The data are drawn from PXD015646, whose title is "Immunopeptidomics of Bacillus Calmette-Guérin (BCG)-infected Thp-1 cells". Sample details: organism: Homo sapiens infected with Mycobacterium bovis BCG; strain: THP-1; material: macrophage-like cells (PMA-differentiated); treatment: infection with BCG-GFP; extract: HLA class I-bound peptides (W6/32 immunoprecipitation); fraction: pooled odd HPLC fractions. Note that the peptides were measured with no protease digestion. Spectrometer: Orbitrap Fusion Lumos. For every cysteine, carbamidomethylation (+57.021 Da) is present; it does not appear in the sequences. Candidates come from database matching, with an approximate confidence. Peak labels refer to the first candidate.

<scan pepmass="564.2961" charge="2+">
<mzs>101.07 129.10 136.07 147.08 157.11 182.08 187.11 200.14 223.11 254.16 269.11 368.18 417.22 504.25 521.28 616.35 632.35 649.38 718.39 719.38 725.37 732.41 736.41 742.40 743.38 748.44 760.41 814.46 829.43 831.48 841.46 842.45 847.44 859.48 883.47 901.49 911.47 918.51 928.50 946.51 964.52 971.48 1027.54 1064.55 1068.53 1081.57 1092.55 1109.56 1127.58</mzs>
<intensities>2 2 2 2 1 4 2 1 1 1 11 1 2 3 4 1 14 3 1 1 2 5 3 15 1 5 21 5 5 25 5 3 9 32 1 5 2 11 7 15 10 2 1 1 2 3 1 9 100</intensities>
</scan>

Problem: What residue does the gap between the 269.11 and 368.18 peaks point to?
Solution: Gap of 99.07 observed, consistent with residue mass 99.07 for valine (V).

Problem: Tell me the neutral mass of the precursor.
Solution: Taking the proton mass 1.00728 off the m/z and then multiplying by 2 gives 1126.578 Da.

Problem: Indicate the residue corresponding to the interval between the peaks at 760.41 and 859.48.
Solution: The spacing of 99.07 matches valine (V), whose residue mass is 99.07.

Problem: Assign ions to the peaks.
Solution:
m/z 1127.58: prec
m/z 859.48: b7
m/z 831.48: a7
m/z 760.41: b6
m/z 946.51: b8
m/z 742.40: b6-18
m/z 632.35: b5
m/z 918.51: a8
m/z 269.11: y2
m/z 928.50: b8-18
m/z 841.46: b7-18
m/z 732.41: a6
m/z 182.08: y1
m/z 504.25: b4
m/z 842.45: b7-17
m/z 417.22: b3
m/z 136.07: imm Y
m/z 101.07: imm Q
m/z 971.48: y8
m/z 254.16: b2
m/z 368.18: y3
m/z 743.38: b6-17

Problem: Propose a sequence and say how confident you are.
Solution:
1) RPYSKQVSY | confident